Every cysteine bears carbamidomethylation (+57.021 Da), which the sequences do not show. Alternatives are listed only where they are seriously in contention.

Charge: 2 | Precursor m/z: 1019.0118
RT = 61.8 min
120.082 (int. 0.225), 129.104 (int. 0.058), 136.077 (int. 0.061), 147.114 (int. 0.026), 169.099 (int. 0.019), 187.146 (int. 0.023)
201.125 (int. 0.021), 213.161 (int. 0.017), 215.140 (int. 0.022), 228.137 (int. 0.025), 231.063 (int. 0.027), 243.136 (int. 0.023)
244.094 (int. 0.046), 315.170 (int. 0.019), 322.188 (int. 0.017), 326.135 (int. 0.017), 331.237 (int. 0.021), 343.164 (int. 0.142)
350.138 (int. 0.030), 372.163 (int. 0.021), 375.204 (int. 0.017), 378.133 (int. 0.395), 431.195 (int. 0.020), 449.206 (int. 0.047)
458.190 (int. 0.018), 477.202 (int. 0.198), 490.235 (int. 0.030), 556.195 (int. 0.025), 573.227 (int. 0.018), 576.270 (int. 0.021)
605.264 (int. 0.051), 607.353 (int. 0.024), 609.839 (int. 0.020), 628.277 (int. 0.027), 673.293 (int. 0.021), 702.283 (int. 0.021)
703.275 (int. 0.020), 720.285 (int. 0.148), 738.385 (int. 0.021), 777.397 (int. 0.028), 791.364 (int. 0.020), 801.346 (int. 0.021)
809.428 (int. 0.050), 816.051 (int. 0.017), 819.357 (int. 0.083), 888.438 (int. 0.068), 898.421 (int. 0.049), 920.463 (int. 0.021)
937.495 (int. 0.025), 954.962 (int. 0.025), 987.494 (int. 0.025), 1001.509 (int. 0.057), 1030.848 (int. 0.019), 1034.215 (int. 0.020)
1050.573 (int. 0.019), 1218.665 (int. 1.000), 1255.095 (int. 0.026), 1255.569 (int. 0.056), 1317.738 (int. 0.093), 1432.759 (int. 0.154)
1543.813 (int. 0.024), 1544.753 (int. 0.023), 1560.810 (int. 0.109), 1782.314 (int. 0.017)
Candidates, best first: {"DDFVQDVPALQAMFELAK": 0.99}
Molecular formula: C92H141N21O29S; Monoisotopic mass: 2035.9925 Da; Precursor mass error: +8.1 ppm; Share of listed intensity explained: 81%; Cleavages seen: 13 of 17; Taxon: Homo sapiens; Observed mass: 2036.009 Da; Order not fixed by the main ion series: P8-A9, F14-E15, L16-A17
Fragment assignments:
120.082  imm F
129.104  y1-H2O
147.114  y1
169.099  internal PA
201.125  y2-NH3
215.140  internal EL-CO
228.137  internal VQ
231.063  b2
243.136  internal EL
244.094  internal QD
331.237  y3
343.164  internal VQD
350.138  a3
375.204  internal FVQ
378.133  b3
449.206  a4
477.202  b4
490.235  internal DFVQ
605.264  b5
607.353  y5
609.839  y11^2+
702.283  b6-H2O
720.285  b6
738.385  y6
791.364  a7
801.346  b7-H2O
809.428  y7
819.357  b7
920.463  y8-NH3
937.495  y8
1050.573  y9
1218.665  y11
1317.738  y12
1432.759  y13
1543.813  y14-NH3
1560.810  y14

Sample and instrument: Taxon: Homo sapiens. Proteolysis was carried out with trypsin. Precursors were fragmented using HCD.